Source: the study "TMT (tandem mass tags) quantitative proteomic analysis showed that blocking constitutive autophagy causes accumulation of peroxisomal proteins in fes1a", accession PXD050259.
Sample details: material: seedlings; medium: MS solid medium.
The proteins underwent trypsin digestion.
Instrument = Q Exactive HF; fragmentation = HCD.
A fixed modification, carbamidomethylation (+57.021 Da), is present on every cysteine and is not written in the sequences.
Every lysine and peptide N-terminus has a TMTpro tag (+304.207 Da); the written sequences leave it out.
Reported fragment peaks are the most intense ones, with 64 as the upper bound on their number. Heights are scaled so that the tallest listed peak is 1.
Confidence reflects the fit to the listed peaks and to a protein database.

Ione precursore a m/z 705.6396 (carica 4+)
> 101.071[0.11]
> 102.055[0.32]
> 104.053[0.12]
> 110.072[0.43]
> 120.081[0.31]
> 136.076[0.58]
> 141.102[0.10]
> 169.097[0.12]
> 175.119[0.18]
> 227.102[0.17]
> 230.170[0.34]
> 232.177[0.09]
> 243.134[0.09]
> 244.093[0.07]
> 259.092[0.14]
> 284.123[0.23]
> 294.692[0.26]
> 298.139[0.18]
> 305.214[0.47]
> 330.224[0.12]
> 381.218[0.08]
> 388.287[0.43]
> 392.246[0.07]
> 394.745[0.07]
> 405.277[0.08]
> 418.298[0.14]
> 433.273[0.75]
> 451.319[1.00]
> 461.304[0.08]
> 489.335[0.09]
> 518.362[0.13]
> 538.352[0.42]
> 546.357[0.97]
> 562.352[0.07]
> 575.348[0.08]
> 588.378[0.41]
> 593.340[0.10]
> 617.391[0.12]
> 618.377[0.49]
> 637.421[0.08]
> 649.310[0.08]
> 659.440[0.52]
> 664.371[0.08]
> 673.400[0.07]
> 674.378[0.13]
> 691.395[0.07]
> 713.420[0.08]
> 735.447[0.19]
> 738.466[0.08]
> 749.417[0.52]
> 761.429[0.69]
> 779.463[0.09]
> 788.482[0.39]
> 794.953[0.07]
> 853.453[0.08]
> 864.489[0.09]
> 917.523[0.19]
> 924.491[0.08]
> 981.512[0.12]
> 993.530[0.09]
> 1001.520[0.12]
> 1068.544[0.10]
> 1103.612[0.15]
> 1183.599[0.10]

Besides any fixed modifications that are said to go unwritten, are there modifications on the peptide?
No, nothing to report.

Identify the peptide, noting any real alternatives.
QIIEEADQYKEEFHK
Reliability: 99%

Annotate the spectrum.
| m/z | ion |
|---|---|
| 451.32 | y(1) |
| 588.38 | y(2) |
| 294.69 | y(2)++ |
| 735.45 | y(3) |
| 864.49 | y(4) |
| 993.53 | y(5) |
| 713.42 | y(6)++ |
| 794.95 | y(7)++ |
| 433.27 | b(1) |
| 546.36 | b(2) |
| 659.44 | b(3) |
| 788.48 | b(4) |
| 917.52 | b(5) |
| 405.28 | a(1) |
| 518.36 | a(2) |
| 243.13 | IE internal |
| 244.09 | DQ internal |
| 259.09 | EE internal |
| 562.35 | KE internal |
| 691.40 | KEE internal |
| 101.07 | imm(Q) |
| 102.06 | imm(E) |
| 110.07 | imm(H) |
| 120.08 | imm(F) |
| 136.08 | imm(Y) |
| 305.21 | whole tag |

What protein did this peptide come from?
Clathrin light chain 2 (CLC2, O04209), residues 115 to 129 (not unique: other genes encoding it, 1).